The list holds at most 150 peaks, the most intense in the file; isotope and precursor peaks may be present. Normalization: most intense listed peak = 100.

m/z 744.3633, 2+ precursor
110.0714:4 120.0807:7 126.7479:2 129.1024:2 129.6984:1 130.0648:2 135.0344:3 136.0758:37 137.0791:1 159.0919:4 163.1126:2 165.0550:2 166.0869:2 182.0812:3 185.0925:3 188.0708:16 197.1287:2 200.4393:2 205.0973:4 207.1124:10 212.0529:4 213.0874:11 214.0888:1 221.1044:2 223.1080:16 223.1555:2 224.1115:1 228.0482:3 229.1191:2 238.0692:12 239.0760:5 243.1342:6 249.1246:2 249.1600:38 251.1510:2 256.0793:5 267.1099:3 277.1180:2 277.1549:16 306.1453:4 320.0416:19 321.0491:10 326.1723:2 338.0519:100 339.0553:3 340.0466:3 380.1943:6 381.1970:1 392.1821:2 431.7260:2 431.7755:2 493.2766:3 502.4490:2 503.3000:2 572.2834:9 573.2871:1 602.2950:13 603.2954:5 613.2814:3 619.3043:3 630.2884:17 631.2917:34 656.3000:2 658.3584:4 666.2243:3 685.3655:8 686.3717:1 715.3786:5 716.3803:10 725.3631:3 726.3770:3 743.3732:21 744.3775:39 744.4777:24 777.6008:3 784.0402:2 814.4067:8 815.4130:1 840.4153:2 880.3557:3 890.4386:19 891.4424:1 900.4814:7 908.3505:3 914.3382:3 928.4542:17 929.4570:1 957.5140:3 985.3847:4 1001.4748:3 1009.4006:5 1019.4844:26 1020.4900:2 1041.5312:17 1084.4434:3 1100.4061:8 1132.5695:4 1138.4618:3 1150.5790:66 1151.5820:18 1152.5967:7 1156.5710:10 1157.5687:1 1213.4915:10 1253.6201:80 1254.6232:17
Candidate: AYPDLNEIYRSF [0.99]
Mods: none | Elemental formula: C69H98N16O21 | Calculated mass: 1486.7092 Da | Intensity explained: 24% | Cleavages seen: 8 of 11 | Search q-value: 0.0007 | Neutral mass: 1486.712 Da
Explained peaks: 1253.6201 (y10), 136.0758 (imm Y), 1041.5312 (y8), 928.4542 (y7), 1254.6232 (y10 13C), 207.1124 (a2), 1156.5710 (y9), 572.2834 (y4), 814.4067 (y6), 685.3655 (y5), 120.0807 (imm F), 166.0869 (y1), 326.1723 (PDL internal), 656.3000 (b6-H2O), 573.2871 (y4 13C), 815.4130 (y6 13C), 686.3717 (y5 13C), 929.4570 (y7 13C), 137.0791 (imm Y 13C), 1157.5687 (y9 13C)

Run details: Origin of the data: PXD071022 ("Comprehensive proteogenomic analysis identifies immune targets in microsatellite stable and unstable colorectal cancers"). The sample comes from Homo sapiens. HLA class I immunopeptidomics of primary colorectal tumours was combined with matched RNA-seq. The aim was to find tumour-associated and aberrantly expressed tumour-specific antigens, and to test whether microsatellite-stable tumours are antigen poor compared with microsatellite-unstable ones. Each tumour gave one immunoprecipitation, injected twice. Recorded for this sample: material: primary tumor tissue (colon); clinical group: colorectal adenocarcinoma; extract: HLA class I peptides (W6/32 immunoprecipitation). No digest: the peptides were measured without adding a protease. Analysis was carried out on Orbitrap Ascend.